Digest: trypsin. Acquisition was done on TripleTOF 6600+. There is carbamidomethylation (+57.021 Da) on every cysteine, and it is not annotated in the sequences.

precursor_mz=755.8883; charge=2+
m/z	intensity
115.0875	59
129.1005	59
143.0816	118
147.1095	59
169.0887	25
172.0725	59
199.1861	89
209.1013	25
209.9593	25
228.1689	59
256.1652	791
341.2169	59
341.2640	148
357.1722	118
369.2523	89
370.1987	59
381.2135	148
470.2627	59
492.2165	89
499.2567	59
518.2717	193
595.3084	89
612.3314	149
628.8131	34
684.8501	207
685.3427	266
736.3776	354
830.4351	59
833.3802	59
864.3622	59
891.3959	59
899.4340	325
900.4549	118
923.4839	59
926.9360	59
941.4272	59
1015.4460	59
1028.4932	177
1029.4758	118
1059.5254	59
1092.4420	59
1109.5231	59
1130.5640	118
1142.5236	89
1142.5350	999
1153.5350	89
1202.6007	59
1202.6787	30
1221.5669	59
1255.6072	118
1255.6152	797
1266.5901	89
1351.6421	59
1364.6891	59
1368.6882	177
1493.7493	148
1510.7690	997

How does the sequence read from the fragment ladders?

A neutral mass of 1509.762 Da follows from the precursor at m/z 755.8883 with charge 2+.

y ladder from the C-terminus, baseline water + proton = 19.018:
y(n) 381.2135: +362.1957 = an unresolved gap
y(n) 518.2717: +137.0582 = H
y(n) 736.3776: +218.1059 = a gap (could be A + F, in either order)
y(n) 899.4340: +163.0564 = Y
y(n) 1028.4932: +129.0592 = E
y(n) 1142.5236: +114.0304 = N
y(n) 1255.6072: +113.0836 = L/I
y(n) 1368.6882: +113.0810 = L/I
Last y -> MH+ (whole peptide): 142.08 = a mass that would fit A + A

Reading from the N-terminal end, the b series starts at a proton (1.007):
b2 143.0816: +142.0743 = a mass that would fit A + A
b3 256.1652: +113.0836 = L/I
b4 369.2523: +113.0871 = L/I
b6 612.3314: +243.0791 = a gap (could be D + Q, or E + N, in either order)
b(n) 1130.5640: +518.2326 = an unresolved gap
From the last b ion up to MH+ less water: 362.19 = an unresolved gap

What the steps support is <gap 142.0743>LLNEY<gap 218.1059>H<gap 362.1957>; they leave the rest open. L stands for leucine or isoleucine, which have the same mass.

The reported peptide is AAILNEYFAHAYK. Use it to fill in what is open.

142.0743 Da is AA, whose residues add up to 142.074.
218.1059 Da is FA, whose residues add up to 218.106.
362.1957 Da is AYK, whose residues add up to 362.195.
Its calculated mass is 1509.762 Da, and the precursor gives 1509.762.

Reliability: near certain
Matched peaks:
115.0875: a2
129.1005: y1-18
143.0816: b2
228.1689: a3
256.1652: b3
341.2169: int. ILN
369.2523: b4
381.2135: y3
470.2627: int. ILNE
518.2717: y4
595.3084: b6-17
612.3314: b6
684.8501: y11^2+
736.3776: y6
899.4340: y7
1028.4932: y8
1130.5640: b10
1142.5236: y9
1255.6072: y10
1368.6882: y11
1510.7690: p